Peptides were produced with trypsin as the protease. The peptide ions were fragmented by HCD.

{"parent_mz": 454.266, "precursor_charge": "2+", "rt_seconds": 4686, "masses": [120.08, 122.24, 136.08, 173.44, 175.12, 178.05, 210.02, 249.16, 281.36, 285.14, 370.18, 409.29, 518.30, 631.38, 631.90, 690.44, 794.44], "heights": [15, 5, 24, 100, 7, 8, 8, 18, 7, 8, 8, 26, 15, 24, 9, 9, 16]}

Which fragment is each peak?
136.08 [imm. Y]; 175.12 [y1]; 249.16 [a2]; 518.30 [y4]; 631.38 [y5]; 794.44 [y6]

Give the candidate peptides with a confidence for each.
IYLTIER
Reliability: 99%
Also possible: none close

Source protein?
Dynein axonemal heavy chain 17 (Dnah17, Q69Z23), residues 2988 to 2994.

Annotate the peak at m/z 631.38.
Peak at m/z 631.38, assigned y5: the last 5 residues (LTIER), charge 1+.

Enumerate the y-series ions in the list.
y1, y4, y5 and y6.